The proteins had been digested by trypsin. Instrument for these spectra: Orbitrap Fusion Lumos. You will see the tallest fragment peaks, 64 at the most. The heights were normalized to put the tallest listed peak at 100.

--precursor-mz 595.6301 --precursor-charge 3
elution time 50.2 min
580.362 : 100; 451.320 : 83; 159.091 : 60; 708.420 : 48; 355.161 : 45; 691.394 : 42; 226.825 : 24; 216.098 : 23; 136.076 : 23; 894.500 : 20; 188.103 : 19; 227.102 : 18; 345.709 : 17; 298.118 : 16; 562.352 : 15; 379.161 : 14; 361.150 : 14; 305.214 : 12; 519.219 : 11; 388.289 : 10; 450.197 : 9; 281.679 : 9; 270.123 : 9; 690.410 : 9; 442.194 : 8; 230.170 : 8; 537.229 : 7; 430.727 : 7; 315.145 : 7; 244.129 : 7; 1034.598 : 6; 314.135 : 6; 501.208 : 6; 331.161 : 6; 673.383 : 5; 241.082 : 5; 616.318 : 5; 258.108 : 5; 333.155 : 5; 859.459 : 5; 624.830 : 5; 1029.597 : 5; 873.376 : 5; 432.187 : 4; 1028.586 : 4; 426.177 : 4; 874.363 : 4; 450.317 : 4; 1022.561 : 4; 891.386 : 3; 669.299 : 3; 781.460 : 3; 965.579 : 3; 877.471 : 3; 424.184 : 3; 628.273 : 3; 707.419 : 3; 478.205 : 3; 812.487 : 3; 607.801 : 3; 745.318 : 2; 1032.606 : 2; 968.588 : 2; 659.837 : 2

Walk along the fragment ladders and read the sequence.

Neutral mass 1783.868 Da (precursor m/z 595.6301, 3+).

From the C-terminus, the y series, with water plus one proton (19.018) as its origin:
y1 451.320: +432.302 = K(+304.21)
y2 580.362: +129.042 = E
y3 708.420: +128.058 = Q
y4 894.500: +186.080 = W
y5 1022.561: +128.061 = Q
Beyond the last y ion, up to the whole peptide (MH+): 762.31 = a gap that this step does not resolve

b fragments, read from the N-terminus, starting with one proton (1.007):
b2 216.098: +215.091 = a gap that fits N + T, or Q + S (order open)
b3 379.161: +163.063 = Y
b4 450.197: +71.036 = A
b5 537.229: +87.032 = S
b ion 891.386: +354.157 = a gap that this step does not resolve

Given the precursor mass, the b ion at 537.229 and the y ion at 1022.561 break bonds that are 226.09 apart: a gap that fits E + P (order open)

Putting the steps together: [gap 215.091]YAS[gap 226.09]QWQEK[+304.2071]. This is not a full sequence.

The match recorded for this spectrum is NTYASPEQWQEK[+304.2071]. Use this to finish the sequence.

NT accounts for the 215.091 gap (calc. 215.091).
PE accounts for the 226.09 gap (calc. 226.095).
Its calculated mass is 1783.870 Da, and the precursor gives 1783.868.

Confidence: firm, 99%
Interpreted peaks: y2 at 580.362; y1 at 451.320; immonium W at 159.091; y3 at 708.420; int PEQ at 355.161; y3-NH3 at 691.394; b2 at 216.098; immonium Y at 136.076; y4 at 894.500; a2 at 188.103; int PE at 227.102; y3-H2O++ at 345.709; y2-H2O at 562.352; b3 at 379.161; b3-H2O at 361.150; tag ion at 305.214; b5-H2O at 519.219; b4 at 450.197; y2-H2O++ at 281.679; y3-H2O at 690.410; int SPEQ at 442.194; b5 at 537.229; int QW at 315.145; int SPE at 314.135; y7-NH3++ at 616.318; int EQ at 258.108; y7++ at 624.830; b8-H2O at 873.376; b4-H2O at 432.187; b8-NH3 at 874.363; y5 at 1022.561; b8 at 891.386; int PEQWQ at 669.299; y4-NH3 at 877.471; b7-H2O at 745.318; y8-NH3++ at 659.837